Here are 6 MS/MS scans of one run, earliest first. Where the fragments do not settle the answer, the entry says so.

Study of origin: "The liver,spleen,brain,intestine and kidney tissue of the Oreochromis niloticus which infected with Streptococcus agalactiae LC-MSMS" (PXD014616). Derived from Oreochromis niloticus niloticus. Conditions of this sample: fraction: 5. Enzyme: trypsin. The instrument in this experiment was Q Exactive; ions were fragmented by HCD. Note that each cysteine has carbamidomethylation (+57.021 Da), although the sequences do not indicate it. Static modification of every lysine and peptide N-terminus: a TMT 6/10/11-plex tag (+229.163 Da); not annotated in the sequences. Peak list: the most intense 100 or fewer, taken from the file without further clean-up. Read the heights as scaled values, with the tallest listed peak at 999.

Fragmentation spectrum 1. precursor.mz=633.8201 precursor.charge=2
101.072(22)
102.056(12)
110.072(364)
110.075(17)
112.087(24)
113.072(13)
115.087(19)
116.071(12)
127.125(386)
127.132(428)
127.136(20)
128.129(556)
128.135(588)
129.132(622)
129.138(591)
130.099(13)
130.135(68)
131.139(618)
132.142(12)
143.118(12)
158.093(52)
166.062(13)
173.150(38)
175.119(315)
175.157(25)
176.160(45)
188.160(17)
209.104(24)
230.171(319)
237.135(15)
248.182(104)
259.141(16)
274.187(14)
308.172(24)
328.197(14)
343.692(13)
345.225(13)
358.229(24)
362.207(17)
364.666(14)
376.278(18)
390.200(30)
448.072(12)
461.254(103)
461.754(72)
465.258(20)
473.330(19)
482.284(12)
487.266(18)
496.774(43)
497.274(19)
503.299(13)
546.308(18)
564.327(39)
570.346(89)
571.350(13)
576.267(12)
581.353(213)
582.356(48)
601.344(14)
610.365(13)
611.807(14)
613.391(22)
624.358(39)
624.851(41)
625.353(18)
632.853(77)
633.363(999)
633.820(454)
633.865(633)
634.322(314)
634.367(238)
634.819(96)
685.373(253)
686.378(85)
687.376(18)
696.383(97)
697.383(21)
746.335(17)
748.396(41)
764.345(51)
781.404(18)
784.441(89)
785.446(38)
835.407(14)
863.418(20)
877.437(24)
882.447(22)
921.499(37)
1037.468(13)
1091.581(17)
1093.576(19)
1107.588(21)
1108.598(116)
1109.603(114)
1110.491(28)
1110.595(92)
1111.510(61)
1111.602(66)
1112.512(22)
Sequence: CEGTSVQTR
Certainty: moderate
Close rivals: -
Peak assignments:
y1 +R: 175.119
y4 +VQT: 503.299
y7 +GTS: 748.396
y8 +E: 877.437
b1 +C: 390.200
b3 +EG: 576.267
b5 +TS: 764.345
b6 +V: 863.418
y1-NH3: 158.093
y2-NH3: 259.141
b5-H2O: 746.335
a1: 362.207
p²⁺: 633.820
imm Q: 101.072
imm E: 102.056
imm R-NH3: 112.087
intact tag: 230.171
tag reporter: 127.125
tag reporter: 127.132
tag reporter: 127.136
tag reporter: 128.129
tag reporter: 128.135
tag reporter: 129.132
tag reporter: 129.138
tag reporter: 130.135
tag reporter: 131.139
tag reporter+i: 132.142
p²⁺+i: 634.322
p²⁺+2i: 634.819

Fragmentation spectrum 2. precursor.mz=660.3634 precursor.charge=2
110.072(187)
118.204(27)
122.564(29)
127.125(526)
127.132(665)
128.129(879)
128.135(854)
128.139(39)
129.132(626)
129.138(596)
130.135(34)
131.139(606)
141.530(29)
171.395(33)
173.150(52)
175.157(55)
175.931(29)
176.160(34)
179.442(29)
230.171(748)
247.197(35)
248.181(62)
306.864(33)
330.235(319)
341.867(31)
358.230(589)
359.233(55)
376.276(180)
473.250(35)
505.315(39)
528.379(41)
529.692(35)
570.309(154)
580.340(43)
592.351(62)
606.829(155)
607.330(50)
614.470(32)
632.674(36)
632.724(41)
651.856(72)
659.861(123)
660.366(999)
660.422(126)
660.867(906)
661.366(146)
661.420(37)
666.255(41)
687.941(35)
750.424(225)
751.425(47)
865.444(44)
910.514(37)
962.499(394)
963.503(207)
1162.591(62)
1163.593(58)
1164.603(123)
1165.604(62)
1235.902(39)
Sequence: QPDGTSEK
Certainty: high
Close rivals: -
Calculated monoisotopic mass: 1318.7134 Da; Share of listed intensity explained: 84%; Taxon: Oreochromis niloticus
Peak assignments:
y1 +K: 376.276
y2 +E: 505.315
y3 +S: 592.351
y5 +GT: 750.424
y6 +D: 865.444
y7 +P: 962.499
b1 +Q: 358.230
b3 +PD: 570.309
a1: 330.235
p-NH3²⁺: 651.856
p²⁺: 660.366
intact tag: 230.171
tag reporter: 127.125
tag reporter: 127.132
tag reporter: 128.129
tag reporter: 128.135
tag reporter: 128.139
tag reporter: 129.132
tag reporter: 129.138
tag reporter: 130.135
tag reporter: 131.139
b1+i: 359.233
p²⁺+i: 660.867
p²⁺+2i: 661.366
y5+i: 751.425
y7+i: 963.503

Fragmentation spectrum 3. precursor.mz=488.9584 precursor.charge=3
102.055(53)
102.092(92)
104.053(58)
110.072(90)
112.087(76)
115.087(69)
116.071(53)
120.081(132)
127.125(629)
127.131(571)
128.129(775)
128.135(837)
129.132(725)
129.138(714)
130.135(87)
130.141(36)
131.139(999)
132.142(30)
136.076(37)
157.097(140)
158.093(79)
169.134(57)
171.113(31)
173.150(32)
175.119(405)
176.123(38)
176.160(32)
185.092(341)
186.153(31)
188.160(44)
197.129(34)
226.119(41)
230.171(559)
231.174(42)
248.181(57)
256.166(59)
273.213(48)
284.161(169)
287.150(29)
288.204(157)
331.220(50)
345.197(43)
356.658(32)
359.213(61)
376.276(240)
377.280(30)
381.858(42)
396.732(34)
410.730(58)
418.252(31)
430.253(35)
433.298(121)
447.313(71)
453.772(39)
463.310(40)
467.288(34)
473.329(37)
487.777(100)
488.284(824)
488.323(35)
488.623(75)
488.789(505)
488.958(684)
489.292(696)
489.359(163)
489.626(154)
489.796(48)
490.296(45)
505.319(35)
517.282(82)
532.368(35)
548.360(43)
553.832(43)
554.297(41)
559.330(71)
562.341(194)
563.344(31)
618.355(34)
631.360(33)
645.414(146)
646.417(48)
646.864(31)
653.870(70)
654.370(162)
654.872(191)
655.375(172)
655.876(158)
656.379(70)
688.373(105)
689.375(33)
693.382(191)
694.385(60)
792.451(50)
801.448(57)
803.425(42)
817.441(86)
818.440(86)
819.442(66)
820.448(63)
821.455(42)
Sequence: EASFRPTAK
Certainty: very high
Close rivals: -
Calculated monoisotopic mass: 1463.8502 Da; Share of listed intensity explained: 57%; Taxon: Oreochromis niloticus
Peak assignments:
y1 +K: 376.276
y2 +A: 447.313
y3 +T: 548.360
y4 +P: 645.414
y8²⁺: 553.832
b1 +E: 359.213
b2 +A: 430.253
b3 +S: 517.282
b5²⁺ +FR: 410.730
b5-NH3: 803.425
a1: 331.220
p³⁺: 488.958
imm E: 102.055
imm R-NH3: 112.087
imm F: 120.081
intact tag: 230.171
tag reporter: 127.125
tag reporter: 127.131
tag reporter: 128.129
tag reporter: 128.135
tag reporter: 129.132
tag reporter: 129.138
tag reporter: 130.135
tag reporter: 130.141
tag reporter: 131.139
tag reporter+i: 132.142
intact tag+i: 231.174
y1+i: 377.280
p³⁺+i: 489.292
p³⁺+2i: 489.626
y4+i: 646.417

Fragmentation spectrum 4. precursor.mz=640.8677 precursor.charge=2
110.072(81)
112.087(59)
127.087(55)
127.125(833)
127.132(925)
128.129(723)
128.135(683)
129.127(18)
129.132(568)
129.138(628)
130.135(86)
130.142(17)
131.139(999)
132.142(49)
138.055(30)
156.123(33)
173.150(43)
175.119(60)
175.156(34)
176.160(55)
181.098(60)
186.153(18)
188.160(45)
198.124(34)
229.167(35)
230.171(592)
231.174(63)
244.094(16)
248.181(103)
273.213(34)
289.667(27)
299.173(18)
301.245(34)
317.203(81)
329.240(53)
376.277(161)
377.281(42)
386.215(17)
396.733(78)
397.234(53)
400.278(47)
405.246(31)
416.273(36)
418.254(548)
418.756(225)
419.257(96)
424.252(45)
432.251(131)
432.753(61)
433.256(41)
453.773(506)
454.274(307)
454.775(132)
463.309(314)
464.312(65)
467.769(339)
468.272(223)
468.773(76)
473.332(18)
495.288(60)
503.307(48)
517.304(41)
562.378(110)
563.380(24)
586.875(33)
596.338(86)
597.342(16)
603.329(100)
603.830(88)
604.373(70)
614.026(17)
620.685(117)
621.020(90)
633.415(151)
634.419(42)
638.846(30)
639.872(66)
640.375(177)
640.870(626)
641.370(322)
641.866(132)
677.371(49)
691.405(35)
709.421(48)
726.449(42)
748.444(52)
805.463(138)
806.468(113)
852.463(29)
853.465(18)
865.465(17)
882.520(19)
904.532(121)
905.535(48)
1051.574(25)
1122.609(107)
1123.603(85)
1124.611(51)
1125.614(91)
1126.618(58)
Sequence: SVSSSPMK
Certainty: high
Close rivals: -
Calculated monoisotopic mass: 1279.7212 Da; Share of listed intensity explained: 54%; Taxon: Oreochromis niloticus
Peak assignments:
y1 +K: 376.277
y3 +PM: 604.373
y4 +S: 691.405
y6 +SS: 865.465
b1 +S: 317.203
b2 +V: 416.273
b3 +S: 503.307
b5 +SS: 677.371
p²⁺: 640.870
intact tag: 230.171
tag reporter: 127.125
tag reporter: 127.132
tag reporter: 128.129
tag reporter: 128.135
tag reporter: 129.127
tag reporter: 129.132
tag reporter: 129.138
tag reporter: 130.135
tag reporter: 130.142
tag reporter: 131.139
tag reporter+i: 132.142
intact tag+i: 231.174
y1+i: 377.281
p²⁺+i: 641.370
p²⁺+2i: 641.866

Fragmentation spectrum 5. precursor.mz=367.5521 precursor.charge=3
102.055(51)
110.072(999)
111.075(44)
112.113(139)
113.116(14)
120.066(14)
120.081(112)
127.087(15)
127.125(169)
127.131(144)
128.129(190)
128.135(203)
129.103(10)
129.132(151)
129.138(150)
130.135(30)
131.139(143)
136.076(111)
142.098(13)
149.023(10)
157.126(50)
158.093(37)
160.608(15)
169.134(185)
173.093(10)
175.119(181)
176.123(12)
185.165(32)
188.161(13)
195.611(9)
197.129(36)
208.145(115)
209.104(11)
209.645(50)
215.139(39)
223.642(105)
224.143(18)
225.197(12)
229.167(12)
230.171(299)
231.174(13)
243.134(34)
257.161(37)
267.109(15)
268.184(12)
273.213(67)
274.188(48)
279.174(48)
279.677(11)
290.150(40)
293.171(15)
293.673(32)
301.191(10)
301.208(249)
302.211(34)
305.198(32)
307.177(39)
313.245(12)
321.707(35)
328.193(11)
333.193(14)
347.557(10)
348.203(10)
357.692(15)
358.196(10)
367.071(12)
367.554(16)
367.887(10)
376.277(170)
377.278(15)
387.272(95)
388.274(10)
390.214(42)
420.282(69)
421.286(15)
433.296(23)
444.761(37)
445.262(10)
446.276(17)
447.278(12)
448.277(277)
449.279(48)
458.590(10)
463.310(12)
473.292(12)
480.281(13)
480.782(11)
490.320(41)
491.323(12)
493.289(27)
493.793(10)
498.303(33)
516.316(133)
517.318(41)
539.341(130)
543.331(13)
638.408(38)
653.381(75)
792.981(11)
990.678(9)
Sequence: AFHELVR
Certainty: high
Close rivals: -
Calculated monoisotopic mass: 1099.6341 Da; Share of listed intensity explained: 68%
Peak assignments:
y1 +R: 175.119
y2 +V: 274.188
y3 +L: 387.272
y4 +E: 516.316
y5 +H: 653.381
b1 +A: 301.208
b2 +F: 448.277
b3²⁺ +H: 293.171
b4²⁺ +E: 357.692
y1-NH3: 158.093
y2-NH3: 257.161
y4-H2O: 498.303
a1: 273.213
a2: 420.282
p³⁺: 367.554
internal-EL-CO: 215.139
internal-EL: 243.134
internal-HE: 267.109
imm E: 102.055
imm H: 110.072
imm F: 120.081
intact tag: 230.171
tag reporter: 127.125
tag reporter: 127.131
tag reporter: 128.129
tag reporter: 128.135
tag reporter: 129.132
tag reporter: 129.138
tag reporter: 130.135
tag reporter: 131.139
imm H+i: 111.075
y1+i: 176.123
intact tag+i: 231.174
b1+i: 302.211
b4²⁺+i: 358.196
p³⁺+i: 367.887
y3+i: 388.274
a2+i: 421.286
b2+i: 449.279
y4+i: 517.318

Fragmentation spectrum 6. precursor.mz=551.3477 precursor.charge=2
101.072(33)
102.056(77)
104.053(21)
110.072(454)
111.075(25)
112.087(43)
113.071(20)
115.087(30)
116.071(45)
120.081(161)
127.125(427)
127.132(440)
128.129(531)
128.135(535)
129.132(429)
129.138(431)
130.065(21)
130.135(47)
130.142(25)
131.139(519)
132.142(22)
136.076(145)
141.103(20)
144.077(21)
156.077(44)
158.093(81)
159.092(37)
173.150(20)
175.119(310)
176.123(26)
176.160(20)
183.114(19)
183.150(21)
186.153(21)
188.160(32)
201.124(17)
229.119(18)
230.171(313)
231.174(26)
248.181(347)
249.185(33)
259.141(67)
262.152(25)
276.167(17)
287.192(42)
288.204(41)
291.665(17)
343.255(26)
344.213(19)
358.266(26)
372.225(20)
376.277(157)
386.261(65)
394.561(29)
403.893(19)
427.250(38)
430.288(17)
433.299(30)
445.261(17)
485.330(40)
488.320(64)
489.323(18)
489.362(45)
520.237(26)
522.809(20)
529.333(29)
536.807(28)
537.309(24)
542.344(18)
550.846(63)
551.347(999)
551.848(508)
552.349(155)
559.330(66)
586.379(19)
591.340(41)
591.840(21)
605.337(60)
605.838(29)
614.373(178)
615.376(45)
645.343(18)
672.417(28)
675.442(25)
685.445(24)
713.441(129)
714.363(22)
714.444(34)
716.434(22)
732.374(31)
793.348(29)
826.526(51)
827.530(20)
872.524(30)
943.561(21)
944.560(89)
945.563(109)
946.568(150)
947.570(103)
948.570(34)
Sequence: GVVEVLTR
Certainty: high
Close rivals: -
Calculated monoisotopic mass: 1100.6756 Da; Share of listed intensity explained: 68%; Taxon: Oreochromis niloticus
Peak assignments:
y1 +R: 175.119
y2 +T: 276.167
y4 +VL: 488.320
y6 +VE: 716.434
b1 +G: 287.192
b2 +V: 386.261
b3 +V: 485.330
b4 +E: 614.373
b5 +V: 713.441
b6 +L: 826.526
y1-NH3: 158.093
y2-NH3: 259.141
y3-NH3: 372.225
a2: 358.266
a4: 586.379
a5: 685.445
p-H2O²⁺: 542.344
p²⁺: 551.347
imm E: 102.056
imm R-NH3: 112.087
intact tag: 230.171
tag reporter: 127.125
tag reporter: 127.132
tag reporter: 128.129
tag reporter: 128.135
tag reporter: 129.132
tag reporter: 129.138
tag reporter: 130.135
tag reporter: 130.142
tag reporter: 131.139
tag reporter+i: 132.142
y1+i: 176.123
intact tag+i: 231.174
y4+i: 489.323
p²⁺+i: 551.848
p²⁺+2i: 552.349
b4+i: 615.376
b5+i: 714.444
b6+i: 827.530